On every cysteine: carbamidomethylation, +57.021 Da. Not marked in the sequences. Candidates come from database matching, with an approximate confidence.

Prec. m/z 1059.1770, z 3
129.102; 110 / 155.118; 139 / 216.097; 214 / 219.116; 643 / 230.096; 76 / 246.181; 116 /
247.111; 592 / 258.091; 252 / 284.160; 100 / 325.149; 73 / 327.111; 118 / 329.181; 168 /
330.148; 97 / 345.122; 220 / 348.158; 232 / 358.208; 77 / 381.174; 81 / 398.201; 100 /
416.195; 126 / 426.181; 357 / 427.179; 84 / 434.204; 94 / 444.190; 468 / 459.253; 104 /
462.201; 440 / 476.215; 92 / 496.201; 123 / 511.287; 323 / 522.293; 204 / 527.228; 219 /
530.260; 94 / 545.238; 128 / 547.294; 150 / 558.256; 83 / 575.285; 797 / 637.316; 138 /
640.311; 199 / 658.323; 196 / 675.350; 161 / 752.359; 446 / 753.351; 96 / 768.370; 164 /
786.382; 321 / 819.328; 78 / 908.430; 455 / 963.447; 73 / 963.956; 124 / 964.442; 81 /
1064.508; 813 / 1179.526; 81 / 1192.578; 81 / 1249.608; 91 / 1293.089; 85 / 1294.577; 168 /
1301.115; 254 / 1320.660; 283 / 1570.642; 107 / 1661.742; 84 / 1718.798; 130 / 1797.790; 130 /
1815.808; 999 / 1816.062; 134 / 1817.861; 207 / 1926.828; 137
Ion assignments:
246.181: y2
522.293: y4
637.316: y5
1064.508: y9
1320.660: y12
1718.798: y16
908.430: y17(2+)
1301.115: y24(2+)
247.111: b2
348.158: b3
462.201: b4
575.285: b5
129.102: y1-18
963.447: y18-18(2+)
963.956: y18-17(2+)
284.160: b3-64
330.148: b3-18
398.201: b4-64
444.190: b4-18
511.287: b5-64
558.256: b5-17
768.370: b7-64
219.116: a2
434.204: a4
547.294: a5
216.097: int TN
230.096: int PC-28
258.091: int PC
327.111: int PCS-18
329.181: int TNL
345.122: int PCS
381.174: int PGPE
496.201: int PGPED
545.238: int PCSVT
658.323: int PCSVTL
Shortlist:
  M(ox)VTNLPCSVTLQPGPEDAGKPCGIDFEVK (confidence 90%)
Modified residues: oxidation on M1 | Formula: C136H219N35O46S3 | Backbone bonds with an ion: 11 of 28 | Taxon: Homo sapiens | Order not fixed by the main ion series: M1-V2, P6-Q12, G14-D17, A18-K20, P21-I24, F26-E27, V28-K29

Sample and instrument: Sample species: Homo sapiens. The sample: clinical group: histologically normal; time: adult; material: retina; extract: basic reversed-phase peptide fractionation; method: basic reversed-phase fractionation, LTQ Orbitrap Elite; fraction: 17. How were the ions fragmented? By HCD.